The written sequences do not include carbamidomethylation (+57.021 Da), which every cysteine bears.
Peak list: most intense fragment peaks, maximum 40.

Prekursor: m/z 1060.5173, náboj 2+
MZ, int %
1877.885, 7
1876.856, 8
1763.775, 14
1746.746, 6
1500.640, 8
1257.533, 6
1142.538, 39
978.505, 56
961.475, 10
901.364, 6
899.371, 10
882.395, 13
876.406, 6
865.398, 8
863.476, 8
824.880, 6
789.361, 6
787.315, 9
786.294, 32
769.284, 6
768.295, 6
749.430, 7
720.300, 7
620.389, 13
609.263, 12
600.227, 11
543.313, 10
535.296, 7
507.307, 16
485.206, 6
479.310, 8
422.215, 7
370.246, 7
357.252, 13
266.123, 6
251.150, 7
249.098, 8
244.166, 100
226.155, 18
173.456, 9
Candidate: IKQHLENDPGSNEDADIPK
Estimated confidence: 99%
Mass error: +0.9 ppm
Intensity explained: 72%
Residues whose order the peaks leave open: I1-Q3, P9-D14, P18-K19
Peak labels:
y2-H2O: 226.16
y2: 244.17
int(HL): 251.15
int(QH): 266.12
y3: 357.25
b3: 370.25
a4: 479.31
b4: 507.31
y5: 543.31
int(PGSNED): 600.23
b5: 620.39
b6: 749.43
b14++: 789.36
b15++: 824.88
b7: 863.48
b16++: 882.40
b8-NH3: 961.48
b8: 978.51
y11: 1142.54
y14: 1500.64
b16-NH3: 1746.75
b16: 1763.78
b17: 1876.86

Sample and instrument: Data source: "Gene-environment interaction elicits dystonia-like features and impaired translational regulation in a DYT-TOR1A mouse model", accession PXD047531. The material is from Mus musculus. Tissue lysed in RIPA buffer, acetone precipitated, reduced and alkylated, separated by SDS-PAGE, each lane cut into 15 slices and digested in-gel with trypsin; nanoLC-MS/MS on Orbitrap Fusion, 30 min C18 gradient, HCD, data-dependent label-free acquisition. Experimental condition: material: cerebral cortex; treatment: naive (no nerve injury); fraction: 5. The protein sample was treated with trypsin for digestion. Spectra were acquired by HCD fragmentation; the instrument was Orbitrap Fusion.